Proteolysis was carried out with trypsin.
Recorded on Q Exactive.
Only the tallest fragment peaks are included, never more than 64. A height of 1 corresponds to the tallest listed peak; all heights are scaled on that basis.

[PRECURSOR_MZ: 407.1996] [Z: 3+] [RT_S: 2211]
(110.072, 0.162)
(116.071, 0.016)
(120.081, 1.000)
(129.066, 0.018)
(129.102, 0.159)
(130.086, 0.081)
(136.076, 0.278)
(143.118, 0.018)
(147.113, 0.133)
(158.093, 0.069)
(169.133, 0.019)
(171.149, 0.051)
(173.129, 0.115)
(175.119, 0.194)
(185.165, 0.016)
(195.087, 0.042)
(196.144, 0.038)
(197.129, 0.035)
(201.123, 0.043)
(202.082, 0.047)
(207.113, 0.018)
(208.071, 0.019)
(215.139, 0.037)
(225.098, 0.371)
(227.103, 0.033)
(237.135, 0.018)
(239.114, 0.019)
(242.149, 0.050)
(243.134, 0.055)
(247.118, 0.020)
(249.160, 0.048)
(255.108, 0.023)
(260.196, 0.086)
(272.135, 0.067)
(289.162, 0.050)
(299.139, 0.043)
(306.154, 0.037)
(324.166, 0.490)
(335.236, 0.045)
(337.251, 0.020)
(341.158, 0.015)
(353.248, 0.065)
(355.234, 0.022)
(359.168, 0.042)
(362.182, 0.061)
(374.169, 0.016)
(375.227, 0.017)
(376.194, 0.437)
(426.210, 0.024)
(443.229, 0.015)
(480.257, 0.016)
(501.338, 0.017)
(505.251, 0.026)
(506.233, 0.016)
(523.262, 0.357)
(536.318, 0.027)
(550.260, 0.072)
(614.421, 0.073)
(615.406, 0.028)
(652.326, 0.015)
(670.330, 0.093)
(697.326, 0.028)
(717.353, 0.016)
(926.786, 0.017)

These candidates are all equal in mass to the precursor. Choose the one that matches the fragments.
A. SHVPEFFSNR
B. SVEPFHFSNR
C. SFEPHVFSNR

(A)

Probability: 99%
Ions assigned: {"175.119": "y1", "289.162": "y2", "376.194": "y3", "523.262": "y4", "670.330": "y5", "225.098": "b2", "324.166": "b3", "550.260": "b5", "697.326": "b6", "158.093": "y1-NH3", "272.135": "y2-NH3", "359.168": "y3-NH3", "505.251": "y4-H2O", "506.233": "y4-NH3", "652.326": "y5-H2O", "306.154": "b3-H2O", "169.133": "internal-VP-CO", "197.129": "internal-VP", "202.082": "internal-SN", "227.103": "internal-PE", "237.135": "internal-HV", "374.169": "internal-PEF", "110.072": "imm H", "120.081": "imm F"}